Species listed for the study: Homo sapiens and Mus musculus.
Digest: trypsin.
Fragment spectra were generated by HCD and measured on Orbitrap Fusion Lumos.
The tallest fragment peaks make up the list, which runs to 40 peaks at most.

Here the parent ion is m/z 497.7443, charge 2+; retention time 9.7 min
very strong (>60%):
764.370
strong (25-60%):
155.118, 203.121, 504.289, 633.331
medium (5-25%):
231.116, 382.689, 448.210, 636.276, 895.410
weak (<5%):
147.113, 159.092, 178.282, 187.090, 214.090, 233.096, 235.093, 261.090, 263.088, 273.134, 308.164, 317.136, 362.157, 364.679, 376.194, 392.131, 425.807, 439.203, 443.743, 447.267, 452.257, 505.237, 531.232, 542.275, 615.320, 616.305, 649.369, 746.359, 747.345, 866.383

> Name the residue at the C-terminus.
Lysine, K.

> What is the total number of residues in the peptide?
9 residues long.

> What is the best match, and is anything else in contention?
1. VMMEGGRSK (0.99)

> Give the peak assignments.
147.113: y1
203.121: a2
231.116: b2
233.096: int ME-CO
235.093: int MM-CO
261.090: int ME
263.088: int MM
308.164: y6-H2O^2+
362.157: b3
382.689: y7^2+
392.131: int MME
439.203: y8-H2O^2+
447.267: y4
448.210: y8^2+
504.289: y5
615.320: y6-H2O
616.305: y6-NH3
633.331: y6
746.359: y7-H2O
747.345: y7-NH3
764.370: y7
895.410: y8

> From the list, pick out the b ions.
b2 and b3.